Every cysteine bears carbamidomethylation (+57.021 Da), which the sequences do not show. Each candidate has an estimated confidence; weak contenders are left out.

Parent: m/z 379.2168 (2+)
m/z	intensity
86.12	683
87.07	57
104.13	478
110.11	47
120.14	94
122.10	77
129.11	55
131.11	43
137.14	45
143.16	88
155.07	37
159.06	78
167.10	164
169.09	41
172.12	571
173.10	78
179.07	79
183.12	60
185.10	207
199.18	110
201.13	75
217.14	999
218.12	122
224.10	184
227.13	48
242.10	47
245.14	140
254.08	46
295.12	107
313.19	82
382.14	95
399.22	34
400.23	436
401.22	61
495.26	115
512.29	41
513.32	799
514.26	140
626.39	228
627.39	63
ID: MLLSAGR(+10)
Confidence in the match: almost certain
Modifications: a heavy SILAC label on R7
Formula: C25[13C]6H58N6[15N]4O9S
Mass error: -0.2 ppm
Backbone bonds with an ion: 6 of 6
Taxon: Homo sapiens
Peak labels: 86.12 [imm L/I] | 167.10 [y1-H2O] | 185.10 [y1] | 217.14 [a2] | 224.10 [y2-H2O] | 227.13 [b2-H2O] | 242.10 [y2] | 245.14 [b2] | 295.12 [y3-H2O] | 313.19 [y3] | 382.14 [y4-H2O] | 400.23 [y4] | 401.22 [y4 M+1] | 495.26 [y5-H2O] | 513.32 [y5] | 514.26 [y5 M+1] | 626.39 [y6] | 627.39 [y6 M+1]

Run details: organism=Homo sapiens. Human Hsp90β phosphorylation at two linker serines was measured in cultured cell lines by targeted mass spectrometry, and compared across stresses, drugs and cellular compartments. Wild type and a non-phosphorylatable double alanine mutant were also compared for interacting proteins. Acquired on Orbitrap Fusion. MS2 resolution: low (0.5 m/z tolerance).